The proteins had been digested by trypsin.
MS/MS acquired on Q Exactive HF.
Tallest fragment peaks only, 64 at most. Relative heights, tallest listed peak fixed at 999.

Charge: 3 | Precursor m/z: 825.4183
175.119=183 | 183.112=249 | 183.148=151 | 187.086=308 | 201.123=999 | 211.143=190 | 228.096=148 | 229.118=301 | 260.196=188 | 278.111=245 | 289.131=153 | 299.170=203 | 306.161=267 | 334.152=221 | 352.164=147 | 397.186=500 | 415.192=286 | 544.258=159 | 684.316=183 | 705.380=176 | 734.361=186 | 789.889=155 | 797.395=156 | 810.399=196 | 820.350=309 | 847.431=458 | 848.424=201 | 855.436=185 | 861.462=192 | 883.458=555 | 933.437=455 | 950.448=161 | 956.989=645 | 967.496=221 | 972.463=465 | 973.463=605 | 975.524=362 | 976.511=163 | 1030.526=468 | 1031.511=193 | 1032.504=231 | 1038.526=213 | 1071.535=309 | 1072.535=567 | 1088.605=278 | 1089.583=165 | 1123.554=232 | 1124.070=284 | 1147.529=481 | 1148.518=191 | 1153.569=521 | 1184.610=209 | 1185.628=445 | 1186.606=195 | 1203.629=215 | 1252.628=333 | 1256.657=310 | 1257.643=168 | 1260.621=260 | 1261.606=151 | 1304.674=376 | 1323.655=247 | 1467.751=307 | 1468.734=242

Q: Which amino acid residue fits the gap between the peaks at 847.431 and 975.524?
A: gap=128.093; residue=lysine (K); residue mass=128.095

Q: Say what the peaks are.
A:
m/z 201.123: a2
m/z 229.118: b2
m/z 260.196: y2
m/z 299.170: int(GLQ)
m/z 352.164: int(FFG)
m/z 397.186: b3-H2O
m/z 415.192: b3
m/z 544.258: b4-H2O
m/z 789.889: y13-NH3²⁺
m/z 847.431: y7
m/z 883.458: y15²⁺
m/z 956.989: y16²⁺
m/z 975.524: y8
m/z 1030.526: y17²⁺
m/z 1088.605: y9
m/z 1123.554: y18²⁺
m/z 1185.628: y10-H2O
m/z 1186.606: y10-NH3
m/z 1203.629: y10
m/z 1304.674: y11
m/z 1467.751: y12

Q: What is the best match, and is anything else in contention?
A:
* EVWFFGLQYTDIKGDQTWIK [almost certain, 99%]

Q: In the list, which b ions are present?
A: b2 and b3.

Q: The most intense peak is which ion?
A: mz=201.123; ion=a2; description=the first 2 residues (EV), charge 1+, minus CO

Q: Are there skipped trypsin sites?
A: 1, C-terminal to K13.

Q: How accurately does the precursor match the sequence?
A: m/z calculated: 825.4179. Resulting error: +0.5 ppm.